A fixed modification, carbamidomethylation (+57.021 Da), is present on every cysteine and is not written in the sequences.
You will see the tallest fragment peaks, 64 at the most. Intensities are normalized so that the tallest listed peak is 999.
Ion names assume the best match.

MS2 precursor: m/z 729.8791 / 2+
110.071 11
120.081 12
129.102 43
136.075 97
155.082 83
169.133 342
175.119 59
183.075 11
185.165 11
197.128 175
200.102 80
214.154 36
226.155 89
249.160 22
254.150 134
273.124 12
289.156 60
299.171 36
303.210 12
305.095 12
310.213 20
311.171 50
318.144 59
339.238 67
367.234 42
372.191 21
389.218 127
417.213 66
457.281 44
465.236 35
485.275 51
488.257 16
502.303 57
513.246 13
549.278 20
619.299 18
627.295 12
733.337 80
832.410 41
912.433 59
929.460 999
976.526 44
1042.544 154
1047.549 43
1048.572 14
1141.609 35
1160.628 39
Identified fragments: 136.08 immonium Y; 155.08 GP internal; 169.13 PV-28 internal; 175.12 y1; 197.13 PV internal; 254.15 GPV internal; 310.21 PVL internal; 311.17 PVN internal; 318.14 b3; 367.23 GPVL internal; 389.22 a4; 417.21 b4; 465.24 y8^2; 488.26 y4; 513.25 PVNMA internal; 619.30 y5; 627.30 PVNMAN internal; 733.34 y6; 832.41 y7; 912.43 y8-17; 929.46 y8; 1042.54 b10; 1141.61 y10
Candidate: YGPVLPVNMANQR
Confidence in the match: almost certain, 99%
Competing matches: none found
PTMs: none
Formula: C64H103N19O18S
Calculated mass: 1457.7449 Da
Bonds covered: 9 of 12
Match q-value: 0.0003
Order not shown by the fragments: Y1-P3, N11-Q12

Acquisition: Taxonomy: Hyphomicrobium sp. MC8b. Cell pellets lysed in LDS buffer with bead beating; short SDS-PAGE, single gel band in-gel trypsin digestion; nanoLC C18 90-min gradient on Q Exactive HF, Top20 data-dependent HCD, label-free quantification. Sample details: strain: MC8b; material: cells; medium: mineral minimal medium; time: exponential phase; genome: PRJEB40967. The digest was prepared with trypsin. The measurements were made on Q Exactive HF.